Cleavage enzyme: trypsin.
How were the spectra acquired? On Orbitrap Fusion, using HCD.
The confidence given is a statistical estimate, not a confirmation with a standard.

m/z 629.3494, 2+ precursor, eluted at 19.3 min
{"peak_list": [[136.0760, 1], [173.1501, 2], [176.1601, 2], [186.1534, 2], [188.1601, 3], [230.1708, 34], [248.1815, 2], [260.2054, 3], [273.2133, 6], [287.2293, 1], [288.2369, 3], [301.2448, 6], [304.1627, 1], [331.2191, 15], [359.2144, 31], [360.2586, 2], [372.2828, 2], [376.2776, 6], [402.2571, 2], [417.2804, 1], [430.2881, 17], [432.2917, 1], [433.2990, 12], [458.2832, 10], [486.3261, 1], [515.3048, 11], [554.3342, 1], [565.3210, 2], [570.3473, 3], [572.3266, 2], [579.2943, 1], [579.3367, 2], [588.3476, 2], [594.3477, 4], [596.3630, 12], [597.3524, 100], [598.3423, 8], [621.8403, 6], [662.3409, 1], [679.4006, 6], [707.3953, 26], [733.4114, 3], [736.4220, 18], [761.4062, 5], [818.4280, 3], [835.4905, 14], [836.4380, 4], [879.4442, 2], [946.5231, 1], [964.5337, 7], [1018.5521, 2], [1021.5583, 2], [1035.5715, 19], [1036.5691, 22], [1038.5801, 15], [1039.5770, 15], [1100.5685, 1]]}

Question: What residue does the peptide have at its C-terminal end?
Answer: Lysine [K].

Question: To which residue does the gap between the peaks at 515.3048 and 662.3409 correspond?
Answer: Here the gap is 147.0361, a match for methionine (M) with oxidation with its residue mass of 147.0354.

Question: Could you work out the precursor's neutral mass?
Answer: 1256.684 Da = 2 × (m/z − 1.00728).

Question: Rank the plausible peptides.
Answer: [TMT6plex]-EVGM[Oxidation]YGK[TMT6plex]
Estimated probability: 99%
Close rivals: n/a

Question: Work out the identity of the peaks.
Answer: 136.08: imm(Y) | 230.17: whole tag | 331.22: a1 | 359.21: b1 | 376.28: y1 | 430.29: a2 | 433.30: y2 | 458.28: b2 | 515.30: b3 | 579.34: y3-NH3 | 596.36: y3 | 597.35: precursor-CH4SO^2 | 598.34: b4-CH4SO | 662.34: b4 | 679.40: y4-CH4SO | 736.42: y5-CH4SO | 761.41: b5-CH4SO | 818.43: b6-CH4SO | 835.49: y6-CH4SO

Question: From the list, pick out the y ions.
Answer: y1, y2 and y3.

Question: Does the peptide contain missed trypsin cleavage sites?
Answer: No, none.

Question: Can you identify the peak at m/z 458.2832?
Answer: What appears at m/z 458.2832 is b2, namely the first 2 residues (EV), charge 1+.

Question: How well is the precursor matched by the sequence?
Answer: From the calculated m/z, 629.3493, an error of +0.2 ppm follows.